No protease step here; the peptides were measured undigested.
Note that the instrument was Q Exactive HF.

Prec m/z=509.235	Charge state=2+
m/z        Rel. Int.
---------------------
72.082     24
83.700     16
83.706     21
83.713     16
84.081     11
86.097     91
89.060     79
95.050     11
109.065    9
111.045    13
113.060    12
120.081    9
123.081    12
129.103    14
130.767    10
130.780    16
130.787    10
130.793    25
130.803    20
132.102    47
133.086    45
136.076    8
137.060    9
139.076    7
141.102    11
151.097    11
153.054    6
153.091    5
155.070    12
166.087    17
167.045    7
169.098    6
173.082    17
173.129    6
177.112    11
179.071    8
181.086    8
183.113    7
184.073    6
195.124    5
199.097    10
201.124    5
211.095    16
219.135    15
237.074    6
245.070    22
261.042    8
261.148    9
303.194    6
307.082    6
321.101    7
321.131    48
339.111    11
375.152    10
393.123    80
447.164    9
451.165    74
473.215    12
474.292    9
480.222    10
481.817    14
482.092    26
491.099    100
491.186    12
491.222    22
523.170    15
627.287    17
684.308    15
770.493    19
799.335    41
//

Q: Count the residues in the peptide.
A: Number of residues: 9.

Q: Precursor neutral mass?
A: 1016.455 Da, where the mass equals 2 times (m/z − 1.00728).

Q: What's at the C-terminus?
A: Leucine or isoleucine [L/I].

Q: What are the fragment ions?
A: 132.102 = y1 +L, 219.135 = y2 +S, 480.222 = b4, 627.287 = b5 +F, 684.308 = b6 +G, 799.335 = b7 +D, 201.124 = y2-H2O, 86.097 = immonium L/I, 120.081 = immonium F

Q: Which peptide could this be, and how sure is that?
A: [Gln->pyro-Glu]-QPRDFGDSL
Estimated confidence: good

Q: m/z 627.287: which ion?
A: Peak m/z 627.287 -> b5: the first 5 residues (QPRDF), charge 1+.